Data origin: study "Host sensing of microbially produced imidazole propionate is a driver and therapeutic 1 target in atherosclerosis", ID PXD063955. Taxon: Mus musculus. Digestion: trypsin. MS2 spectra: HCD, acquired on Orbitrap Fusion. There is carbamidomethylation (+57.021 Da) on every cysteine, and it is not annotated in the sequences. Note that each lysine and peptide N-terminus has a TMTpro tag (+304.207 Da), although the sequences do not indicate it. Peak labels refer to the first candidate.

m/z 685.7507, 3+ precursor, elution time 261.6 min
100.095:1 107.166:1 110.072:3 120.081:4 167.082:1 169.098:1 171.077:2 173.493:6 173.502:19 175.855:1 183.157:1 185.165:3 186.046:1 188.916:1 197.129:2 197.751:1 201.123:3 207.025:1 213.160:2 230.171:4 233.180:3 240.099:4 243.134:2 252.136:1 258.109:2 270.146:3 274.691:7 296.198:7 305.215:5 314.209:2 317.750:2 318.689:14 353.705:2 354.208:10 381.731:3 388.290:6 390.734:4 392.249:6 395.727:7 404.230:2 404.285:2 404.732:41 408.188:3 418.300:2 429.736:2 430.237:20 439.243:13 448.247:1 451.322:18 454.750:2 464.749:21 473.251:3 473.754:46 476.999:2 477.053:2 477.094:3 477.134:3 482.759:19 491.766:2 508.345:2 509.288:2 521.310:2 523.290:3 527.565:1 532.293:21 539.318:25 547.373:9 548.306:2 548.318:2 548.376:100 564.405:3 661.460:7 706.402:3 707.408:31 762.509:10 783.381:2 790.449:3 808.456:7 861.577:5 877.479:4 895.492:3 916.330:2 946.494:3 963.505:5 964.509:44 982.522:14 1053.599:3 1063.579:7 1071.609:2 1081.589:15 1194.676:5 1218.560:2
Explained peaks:
120.081: immonium F
169.098: int PA
185.165: int VL-CO
201.123: int VT
213.160: int VL
252.136: int PAT-H2O
270.146: int PAT
274.691: y2++
296.198: int LVT-H2O
305.215: intact tag
314.209: int LVT
392.249: b1
451.322: y1
521.310: b2-H2O
539.318: b2
548.376: y2
661.460: y3
707.408: b4
762.509: y4
790.449: b5-H2O
808.456: b5
861.577: y5
877.479: b6-H2O
895.492: b6
964.509: b7-H2O
982.522: b7
1053.599: a8
1063.579: b8-H2O
1081.589: b8
1194.676: b9
Peptide: SFPATSSVLVTLPK, probability 99%
Molecular formula: C83[13C]14H161N17[15N]4O26
Error: +1.5 ppm
Share of listed intensity explained: 49%
Bond coverage: 12 of 13
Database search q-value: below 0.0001
Species: Mus musculus
Observed mass: 2054.230 Da
Order not shown by the fragments: P3-A4